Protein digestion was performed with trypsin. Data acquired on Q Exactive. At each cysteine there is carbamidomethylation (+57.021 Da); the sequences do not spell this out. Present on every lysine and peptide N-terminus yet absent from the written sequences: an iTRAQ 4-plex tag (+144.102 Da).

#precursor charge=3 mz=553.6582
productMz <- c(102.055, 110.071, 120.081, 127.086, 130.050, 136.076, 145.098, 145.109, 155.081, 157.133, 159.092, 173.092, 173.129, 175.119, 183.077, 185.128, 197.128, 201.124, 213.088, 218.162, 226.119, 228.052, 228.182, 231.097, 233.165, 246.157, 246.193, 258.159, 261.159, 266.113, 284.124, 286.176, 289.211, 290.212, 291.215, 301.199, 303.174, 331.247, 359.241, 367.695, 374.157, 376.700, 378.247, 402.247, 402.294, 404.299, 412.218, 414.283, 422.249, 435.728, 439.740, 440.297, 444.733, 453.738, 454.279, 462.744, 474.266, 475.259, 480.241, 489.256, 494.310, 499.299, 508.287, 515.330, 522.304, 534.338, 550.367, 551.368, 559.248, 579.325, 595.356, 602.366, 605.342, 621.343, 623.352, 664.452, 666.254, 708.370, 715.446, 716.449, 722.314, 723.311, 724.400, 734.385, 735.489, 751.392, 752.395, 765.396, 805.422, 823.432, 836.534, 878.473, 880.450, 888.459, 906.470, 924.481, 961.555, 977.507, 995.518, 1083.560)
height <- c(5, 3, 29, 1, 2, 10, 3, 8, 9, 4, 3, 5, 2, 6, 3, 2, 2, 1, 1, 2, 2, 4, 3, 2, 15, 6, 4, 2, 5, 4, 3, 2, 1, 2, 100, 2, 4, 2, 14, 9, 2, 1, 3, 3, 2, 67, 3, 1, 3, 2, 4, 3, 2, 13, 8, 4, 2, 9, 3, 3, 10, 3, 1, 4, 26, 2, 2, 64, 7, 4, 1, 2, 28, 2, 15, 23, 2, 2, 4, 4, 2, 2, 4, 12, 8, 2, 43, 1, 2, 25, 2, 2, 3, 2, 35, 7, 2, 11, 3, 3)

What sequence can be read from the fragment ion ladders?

Precursor neutral mass is 1657.953 Da (m/z 553.6582, charge state 3+).

Starting from water plus a proton (19.018), the y series reads from the C-terminus:
y1 291.215: +272.197 = K(+144.10)
y2 404.299: +113.084 = L/I
y3 551.368: +147.069 = F
y4 664.452: +113.084 = L/I
y5 735.489: +71.037 = A
y6 836.534: +101.045 = T
Step from the final y ion to the whole peptide (MH+): 822.43 = a gap, left open

b fragments, read from the N-terminus, starting with one proton (1.007):
b1 246.157: +245.150 = T with the terminal +144.10
b2 359.241: +113.084 = L/I
b3 522.304: +163.063 = Y
b4 623.352: +101.048 = T
b5 752.395: +129.043 = E
b6 823.432: +71.037 = A
b7 924.481: +101.049 = T
b8 995.518: +71.037 = A

Match = TLYTEATALFIK, mass (calc.) = 1657.953 Da. The ladders do not distinguish L from I.

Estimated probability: 99%
Fragment matches: {"291.215": "y1", "404.299": "y2", "551.368": "y3", "664.452": "y4", "735.489": "y5", "836.534": "y6", "246.157": "b1", "359.241": "b2", "522.304": "b3", "623.352": "b4", "752.395": "b5", "823.432": "b6", "924.481": "b7", "995.518": "b8", "534.338": "y3-NH3", "605.342": "b4-H2O", "734.385": "b5-H2O", "805.422": "b6-H2O", "906.470": "b7-H2O", "977.507": "b8-H2O", "218.162": "a1", "331.247": "a2", "494.310": "a3", "595.356": "a4", "724.400": "a5", "145.098": "int(AT-CO)", "155.081": "int(AT-H2O)", "157.133": "int(AL-CO)", "173.092": "int(AT)", "185.128": "int(AL)", "213.088": "int(TE-H2O)", "231.097": "int(TE)", "233.165": "int(LF-CO)", "261.159": "int(LF)", "286.176": "int(TAL)", "102.055": "imm E", "120.081": "imm F", "136.076": "imm Y", "145.109": "intact tag"}